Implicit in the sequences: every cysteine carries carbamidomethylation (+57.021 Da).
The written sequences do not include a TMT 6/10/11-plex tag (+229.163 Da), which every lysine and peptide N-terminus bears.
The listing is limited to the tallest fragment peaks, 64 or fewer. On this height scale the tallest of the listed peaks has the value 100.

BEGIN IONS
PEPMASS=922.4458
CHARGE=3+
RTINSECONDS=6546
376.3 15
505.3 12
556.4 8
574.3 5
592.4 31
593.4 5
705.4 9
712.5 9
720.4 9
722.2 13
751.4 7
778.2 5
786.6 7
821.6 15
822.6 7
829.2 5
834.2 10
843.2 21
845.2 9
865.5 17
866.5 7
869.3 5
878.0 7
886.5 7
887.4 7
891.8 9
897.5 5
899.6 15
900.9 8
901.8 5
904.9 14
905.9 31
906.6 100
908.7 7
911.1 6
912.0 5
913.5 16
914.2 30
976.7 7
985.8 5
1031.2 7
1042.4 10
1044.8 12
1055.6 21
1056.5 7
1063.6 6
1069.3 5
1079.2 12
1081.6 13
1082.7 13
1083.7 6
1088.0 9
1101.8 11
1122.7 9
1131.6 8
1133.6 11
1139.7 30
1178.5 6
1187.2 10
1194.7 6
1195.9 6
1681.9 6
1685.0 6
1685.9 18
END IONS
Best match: SSTSGATSFGSNEEISECLSEK
Posterior probability: 0.99
Mods: only the fixed ones
Formula: C108[13C]8H187N27[15N]2O46S
Share of listed intensity explained: 28%
Bond coverage: 9 of 21
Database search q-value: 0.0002
Observed mass: 2764.316 Da
Order not fixed by the main ion series: S1-A6, T7-F9, G10-E13, L19-E21
Fragment assignments: 376.3 = y1, 505.3 = b3 or y2, 592.4 = y3 or b4, 705.4 = y4, 720.4 = b6, 722.2 = b13²⁺, 786.6 = b14²⁺, 843.2 = b15²⁺, 865.5 = y5, 866.5 = y5 13C, 886.5 = b16²⁺, 1031.2 = b18²⁺, 1055.6 = b9, 1056.5 = b9 13C, 1063.6 = y7-H2O, 1081.6 = y7, 1194.7 = y8, 1685.0 = b15

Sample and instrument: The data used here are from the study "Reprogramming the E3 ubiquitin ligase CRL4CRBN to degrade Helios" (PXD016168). Species: Homo sapiens. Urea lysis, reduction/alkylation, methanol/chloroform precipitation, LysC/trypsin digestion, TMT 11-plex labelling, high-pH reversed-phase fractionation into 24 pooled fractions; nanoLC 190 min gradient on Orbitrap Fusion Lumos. The sample: run type: fraction series; strain: Jurkat; material: cells; health: T-cell acute lymphoblastic leukemia cell line; time: 4 hours; tmt channels: vehicle (DMSO) x3, ALV1 1 µM, ALV2 1 µM; fraction: 20. Proteolysis was carried out with trypsin. Instrument = Orbitrap Fusion Lumos; fragmentation = CID. Fragment m/z values are accurate only to about 0.5.